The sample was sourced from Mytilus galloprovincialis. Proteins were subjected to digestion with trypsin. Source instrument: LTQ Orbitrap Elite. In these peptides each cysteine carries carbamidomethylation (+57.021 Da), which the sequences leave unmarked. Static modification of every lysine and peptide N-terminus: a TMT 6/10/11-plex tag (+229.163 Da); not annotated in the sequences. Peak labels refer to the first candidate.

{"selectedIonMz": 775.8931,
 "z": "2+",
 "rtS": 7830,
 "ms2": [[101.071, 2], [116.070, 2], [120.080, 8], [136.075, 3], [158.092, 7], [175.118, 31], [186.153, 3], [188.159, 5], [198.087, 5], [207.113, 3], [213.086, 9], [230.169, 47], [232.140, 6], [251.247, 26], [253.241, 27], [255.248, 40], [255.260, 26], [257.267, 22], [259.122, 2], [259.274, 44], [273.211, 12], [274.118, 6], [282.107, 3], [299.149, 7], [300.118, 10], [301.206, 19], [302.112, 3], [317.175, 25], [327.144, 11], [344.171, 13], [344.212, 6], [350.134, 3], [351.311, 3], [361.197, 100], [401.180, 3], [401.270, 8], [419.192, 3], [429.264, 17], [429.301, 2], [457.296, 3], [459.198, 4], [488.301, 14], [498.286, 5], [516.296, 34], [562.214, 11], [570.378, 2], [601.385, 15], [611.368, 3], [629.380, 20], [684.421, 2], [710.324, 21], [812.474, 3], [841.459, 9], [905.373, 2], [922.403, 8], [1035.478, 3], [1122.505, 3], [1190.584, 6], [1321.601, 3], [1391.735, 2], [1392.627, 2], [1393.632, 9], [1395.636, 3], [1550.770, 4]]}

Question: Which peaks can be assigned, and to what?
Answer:
- 175.118: y1 +R
- 361.197: y2 +W
- 710.324: y5 +SFD
- 922.403: y7 +PD
- 1035.478: y8 +L
- 301.206: b1 +A
- 429.264: b2 +Q
- 516.296: b3 +S
- 629.380: b4 +L
- 841.459: b6 +PD
- 1190.584: b9 +SFD
- 158.092: y1-NH3
- 344.171: y2-NH3
- 459.198: y3-NH3
- 905.373: y7-NH3
- 498.286: b3-H2O
- 611.368: b4-H2O
- 273.211: a1
- 401.270: a2
- 488.301: a3
- 601.385: a4
- 1550.770: precursor
- 213.086: PD internal
- 274.118: DW-CO internal
- 282.107: PDS-H2O internal
- 300.118: PDS internal
- 302.112: DW internal
- 350.134: DSF internal
- 562.214: PDSFD internal
- 101.071: imm. Q
- 120.080: imm. F
- 230.169: tag ion

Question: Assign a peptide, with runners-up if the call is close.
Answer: AQSLPDSFDWR
Estimated confidence: firm, 99%